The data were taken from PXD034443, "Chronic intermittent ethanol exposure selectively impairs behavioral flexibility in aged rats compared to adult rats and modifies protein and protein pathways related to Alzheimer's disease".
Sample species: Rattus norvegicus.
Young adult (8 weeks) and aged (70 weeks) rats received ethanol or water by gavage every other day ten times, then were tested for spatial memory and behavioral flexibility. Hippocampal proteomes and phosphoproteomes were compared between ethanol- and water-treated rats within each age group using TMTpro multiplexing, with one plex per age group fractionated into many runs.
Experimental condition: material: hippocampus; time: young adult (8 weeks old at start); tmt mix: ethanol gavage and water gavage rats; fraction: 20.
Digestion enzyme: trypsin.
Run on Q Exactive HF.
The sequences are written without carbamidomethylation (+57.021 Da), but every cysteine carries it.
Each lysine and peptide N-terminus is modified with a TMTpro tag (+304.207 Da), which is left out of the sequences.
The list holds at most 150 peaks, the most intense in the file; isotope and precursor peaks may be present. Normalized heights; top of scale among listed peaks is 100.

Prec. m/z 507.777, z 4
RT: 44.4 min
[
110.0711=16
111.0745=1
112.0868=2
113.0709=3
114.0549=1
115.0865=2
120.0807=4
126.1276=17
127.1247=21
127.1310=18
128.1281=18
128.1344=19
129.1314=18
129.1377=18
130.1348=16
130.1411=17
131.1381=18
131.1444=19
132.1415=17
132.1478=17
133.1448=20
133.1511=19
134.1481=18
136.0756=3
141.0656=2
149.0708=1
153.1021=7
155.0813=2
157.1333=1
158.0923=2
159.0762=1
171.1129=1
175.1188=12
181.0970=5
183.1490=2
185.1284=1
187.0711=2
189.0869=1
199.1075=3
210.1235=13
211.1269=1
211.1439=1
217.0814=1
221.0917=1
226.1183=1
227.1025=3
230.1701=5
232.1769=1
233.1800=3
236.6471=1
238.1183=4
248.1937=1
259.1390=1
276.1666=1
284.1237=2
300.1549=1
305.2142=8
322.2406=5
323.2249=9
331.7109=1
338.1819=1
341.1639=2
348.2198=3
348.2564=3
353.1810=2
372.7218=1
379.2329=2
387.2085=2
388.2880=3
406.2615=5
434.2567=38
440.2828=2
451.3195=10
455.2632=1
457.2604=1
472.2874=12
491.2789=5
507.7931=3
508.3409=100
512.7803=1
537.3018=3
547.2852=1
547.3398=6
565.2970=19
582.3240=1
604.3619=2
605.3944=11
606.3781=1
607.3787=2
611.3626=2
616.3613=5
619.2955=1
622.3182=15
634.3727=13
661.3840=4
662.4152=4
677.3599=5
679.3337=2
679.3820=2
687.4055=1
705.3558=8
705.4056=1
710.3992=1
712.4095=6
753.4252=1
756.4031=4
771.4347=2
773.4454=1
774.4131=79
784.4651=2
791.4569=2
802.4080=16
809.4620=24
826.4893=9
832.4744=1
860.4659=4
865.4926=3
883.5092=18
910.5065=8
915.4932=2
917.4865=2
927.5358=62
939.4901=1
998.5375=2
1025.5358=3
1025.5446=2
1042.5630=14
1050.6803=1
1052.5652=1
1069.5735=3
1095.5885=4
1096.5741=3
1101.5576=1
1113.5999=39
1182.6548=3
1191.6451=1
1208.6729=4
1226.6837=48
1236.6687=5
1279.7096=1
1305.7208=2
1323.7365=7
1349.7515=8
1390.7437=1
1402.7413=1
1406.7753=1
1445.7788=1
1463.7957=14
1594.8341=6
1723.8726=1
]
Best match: EMGT[Dehydrated]PLADTPTRPVTR [probable, 90%]
Modifications: dehydration on T4 | Monoisotopic mass: 2027.0794 Da | Intensity explained: 70% | Bonds covered: 12 of 15 | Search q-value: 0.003 | Protein match: Dihydropyrimidinase-related protein 5 (Dpysl5, Q9JHU0) | Residues: 506-521 | Measured neutral mass: 2027.079 Da
Fragment annotation:
* 112.09 = Imm-R-NH3
* 113.07 = internal GT[Dehydrated]-CO
* 126.13 = reporter
* 127.12 = reporter
* 127.13 = reporter
* 128.13 = reporter
* 128.13 = reporter
* 129.13 = reporter
* 129.14 = reporter
* 130.13 = reporter
* 130.14 = reporter
* 131.14 = reporter
* 131.14 = reporter
* 132.14 = reporter
* 132.15 = reporter
* 133.14 = reporter
* 133.15 = reporter
* 134.15 = reporter
* 141.07 = internal GT[Dehydrated]
* 153.10 = internal T[Dehydrated]P-CO
* 157.13 = internal LA-CO
* 158.09 = y1-NH3
* 159.08 = internal AD-CO
* 171.11 = internal TP-CO
* 175.12 = y1
* 181.10 = internal T[Dehydrated]P
* 183.15 = internal PL-CO
* 185.13 = internal LA
* 187.07 = internal AD
* 189.09 = internal DT-CO
* 199.11 = internal TP
* 211.14 = internal PL
* 217.08 = internal DT
* 236.65 = y4^2
* 238.12 = internal GT[Dehydrated]P
* 259.14 = y2-NH3
* 276.17 = y2
* 300.15 = internal LAD
* 305.21 = intact tag
* 406.26 = a1
* 434.26 = b1
* 455.26 = y4-NH3
* 472.29 = y4
* 512.78 = y9-H2O^2
* 537.30 = a2
* 547.29 = b2-H2O
* 565.30 = b2
* 611.36 = y5-NH3
* 622.32 = b3
* 677.36 = a4
* 705.36 = b4
* 712.41 = y6-NH3
* 774.41 = a5
* 802.41 = b5
* 809.46 = y7-NH3
* 826.49 = y7
* 910.51 = y8-NH3
* 915.49 = b6
* 927.54 = y8
* 1025.54 = y9-NH3
* 1042.56 = y9
* 1095.59 = y10-H2O
* 1096.57 = y10-NH3
* 1101.56 = b8
* 1113.60 = y10
* 1208.67 = y11-H2O
* 1226.68 = y11
* 1305.72 = y12-H2O
* 1323.74 = y12
* 1406.78 = y13
* 1445.78 = y14-H2O
* 1463.80 = y14
* 1594.83 = y15